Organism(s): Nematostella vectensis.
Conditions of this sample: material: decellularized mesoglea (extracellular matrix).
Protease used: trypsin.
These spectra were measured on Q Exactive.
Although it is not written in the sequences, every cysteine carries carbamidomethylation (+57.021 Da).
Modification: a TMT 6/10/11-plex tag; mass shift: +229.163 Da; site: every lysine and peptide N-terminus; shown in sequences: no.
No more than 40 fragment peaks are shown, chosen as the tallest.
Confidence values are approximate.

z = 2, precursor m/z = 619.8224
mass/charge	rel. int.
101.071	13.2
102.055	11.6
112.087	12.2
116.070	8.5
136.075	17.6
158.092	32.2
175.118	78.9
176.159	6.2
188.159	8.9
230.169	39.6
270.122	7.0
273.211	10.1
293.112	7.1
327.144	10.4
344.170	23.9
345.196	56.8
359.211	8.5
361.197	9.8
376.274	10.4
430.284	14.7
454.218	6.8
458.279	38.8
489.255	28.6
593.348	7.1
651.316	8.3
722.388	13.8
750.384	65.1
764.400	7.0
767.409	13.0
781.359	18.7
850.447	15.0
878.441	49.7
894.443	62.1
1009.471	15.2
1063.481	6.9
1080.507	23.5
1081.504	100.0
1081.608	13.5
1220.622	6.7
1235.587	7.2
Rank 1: DIYEQWR
Confidence: 0.95
PTMs: only the fixed ones
Chemical formula: C54[13C]4H84N13[15N]O16
Theoretical neutral mass: 1237.6294 Da
Explained intensity: 69%
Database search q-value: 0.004
Species: Nematostella vectensis
Neutral mass: 1237.630 Da
Residues whose order the peaks leave open: Y3-E4
Interpreted peaks: y1 175.118; y2 361.197; y3 489.255; y5 781.359; y6 894.443; b1 345.196; b2 458.279; b4 750.384; b5 878.441; y1-NH3 158.092; y2-NH3 344.170; a2 430.284; a3 593.348; a4 722.388; a5 850.447; internal YE 293.112; immonium Q 101.071; immonium E 102.055; immonium R-NH3 112.087; immonium Y 136.075; whole tag 230.169